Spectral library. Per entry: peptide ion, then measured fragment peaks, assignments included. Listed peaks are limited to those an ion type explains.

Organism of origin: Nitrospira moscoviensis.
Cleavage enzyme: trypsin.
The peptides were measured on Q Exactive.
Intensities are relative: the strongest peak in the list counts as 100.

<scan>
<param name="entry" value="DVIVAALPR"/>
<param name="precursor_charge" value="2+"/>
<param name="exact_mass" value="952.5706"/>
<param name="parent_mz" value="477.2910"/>
<MZ>70.066 72.081 86.097 112.087 157.133 158.092 175.118 185.129 185.164 187.107 213.159 215.102 242.150 255.143 272.169 328.185 385.255 456.293 527.327 626.396 739.477</MZ>
<rel>18.6 41.1 100.0 2.2 21.7 2.0 11.0 4.3 12.1 32.7 4.5 29.4 2.9 12.5 5.6 10.3 2.6 7.7 30.7 21.5 8.1</rel>
<ann>"imm. P" "imm. V" "imm. L/I" "imm. R-NH3" "internal AL-CO" "y1-NH3+" "y1+" "internal AL" "internal VI-CO" "a2+" "internal VI" "b2+" "internal VAA" "y2-NH3+" "y2+" "b3+" "y3+" "y4+" "y5+" "y6+" "y7+"</ann>
</scan>
Confidence in the match: 99%

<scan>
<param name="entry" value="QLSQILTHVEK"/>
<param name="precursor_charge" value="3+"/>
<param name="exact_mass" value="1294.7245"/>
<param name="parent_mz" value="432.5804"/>
<MZ>101.071 110.071 129.102 130.086 147.112 214.154 224.137 225.123 256.644 258.144 307.167 311.169 312.154 329.180 338.181 352.197 366.176 375.222 439.226 451.264 467.224 475.764 512.281 552.312 613.326 726.410 839.488</MZ>
<rel>82.0 100.0 78.4 44.5 74.6 41.3 28.0 26.1 17.6 22.1 24.9 24.0 18.1 21.2 30.8 18.1 15.1 43.1 88.2 18.1 15.9 18.0 41.4 39.6 70.6 50.6 23.9</rel>
<ann>"a1+" "imm. H" "y1-H2O+" "y1-NH3+" "y1+" "a2+" "b2-H2O+" "b2-NH3+" "y4++" "y2-H2O+" "y5++" "b3-H2O+" "b3-NH3+" "b3+" "internal THV" "y9+++" "internal HVE" "y3+" "b4-H2O+" "internal LTHV" "internal THVE" "y8-NH3++" "y4+" "b5-H2O+" "y5+" "y6+" "y7+"</ann>
</scan>
Confidence in the match: 99%